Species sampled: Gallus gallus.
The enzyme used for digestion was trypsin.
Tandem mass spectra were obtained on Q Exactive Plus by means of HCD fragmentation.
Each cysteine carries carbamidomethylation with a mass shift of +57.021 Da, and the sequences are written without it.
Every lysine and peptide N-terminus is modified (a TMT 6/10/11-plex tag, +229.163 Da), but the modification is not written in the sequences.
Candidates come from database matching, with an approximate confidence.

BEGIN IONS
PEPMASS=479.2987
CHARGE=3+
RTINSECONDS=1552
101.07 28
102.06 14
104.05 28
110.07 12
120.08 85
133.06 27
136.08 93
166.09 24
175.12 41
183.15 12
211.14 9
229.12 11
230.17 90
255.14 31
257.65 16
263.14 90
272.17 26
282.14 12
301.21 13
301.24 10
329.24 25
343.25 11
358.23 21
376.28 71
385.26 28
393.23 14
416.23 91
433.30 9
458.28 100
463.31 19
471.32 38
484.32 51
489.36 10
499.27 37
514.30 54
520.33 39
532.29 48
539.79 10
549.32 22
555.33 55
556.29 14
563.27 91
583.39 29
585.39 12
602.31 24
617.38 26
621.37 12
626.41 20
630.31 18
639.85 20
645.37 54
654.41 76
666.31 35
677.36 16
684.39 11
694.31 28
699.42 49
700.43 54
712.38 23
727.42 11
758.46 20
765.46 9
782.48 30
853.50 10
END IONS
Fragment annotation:
m/z 101.07: imm(Q)
m/z 102.06: imm(E)
m/z 175.12: y1
m/z 230.17: cleaved tag
m/z 255.14: y2-NH3
m/z 272.17: y2
m/z 301.24: a1
m/z 329.24: b1
m/z 385.26: y3
m/z 458.28: b2
m/z 484.32: y4
m/z 555.33: b3
m/z 583.39: y5
m/z 626.41: a4
m/z 654.41: b4
m/z 765.46: y7-NH3
m/z 782.48: y7
m/z 853.50: b6
Peptide: VEPVQAVVLPR
P(correct): 99%
PTMs: only the fixed ones
Theoretical neutral mass: 1434.8761 Da
Error: -1.3 ppm
Matched intensity: 32%
Backbone bonds with an ion: 9 of 10
Source protein: Zinc finger CCCH-type with G patch domain-containing protein (ZGPAT, A0A8V1A871)
Protein positions: 367-377
Precursor neutral mass: 1434.874 Da
Order not shown by the fragments: Q5-A6
Looks chimeric with: ASSGLLYPLER, charge 3, m/z 478.94; its peaks: y4 514.30, b4 532.29, b5 645.37, y5 677.36, b6 758.46